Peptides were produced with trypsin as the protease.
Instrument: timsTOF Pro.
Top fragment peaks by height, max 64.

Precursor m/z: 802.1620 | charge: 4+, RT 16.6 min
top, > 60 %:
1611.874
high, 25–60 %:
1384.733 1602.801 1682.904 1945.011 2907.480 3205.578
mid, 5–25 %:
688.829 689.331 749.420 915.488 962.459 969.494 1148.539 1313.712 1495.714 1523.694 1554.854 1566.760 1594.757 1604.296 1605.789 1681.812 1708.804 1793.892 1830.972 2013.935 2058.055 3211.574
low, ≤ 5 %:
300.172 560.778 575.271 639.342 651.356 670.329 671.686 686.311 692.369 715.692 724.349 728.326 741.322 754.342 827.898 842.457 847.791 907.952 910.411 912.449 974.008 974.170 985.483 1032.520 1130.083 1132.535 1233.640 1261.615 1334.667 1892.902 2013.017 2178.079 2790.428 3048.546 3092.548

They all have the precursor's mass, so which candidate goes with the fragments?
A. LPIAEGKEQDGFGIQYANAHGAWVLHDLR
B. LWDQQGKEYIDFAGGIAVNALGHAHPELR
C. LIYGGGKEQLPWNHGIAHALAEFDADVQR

Candidate B, LWDQQGKEYIDFAGGIAVNALGHAHPELR. For the b and y ions, the match counts are 1 for A, 21 for B and 1 for C.

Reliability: very high, 99%
What each peak is: 651.356 y5 | 1313.712 y12 | 1384.733 y13 | 749.420 y14++ | 1554.854 y15 | 1611.874 y16 | 1682.904 y17 | 915.488 y18++ | 1945.011 y19 | 969.494 y27+++ | 3092.548 y28 | 300.172 b2 | 728.326 b6 | 985.483 b8 | 1148.539 b9 | 1261.615 b10 | 688.829 b11++ | 1523.694 b12 | 1594.757 b13 | 1708.804 b15 | 1892.902 b17 | 1566.760 a13 | 689.331 b11++ isotope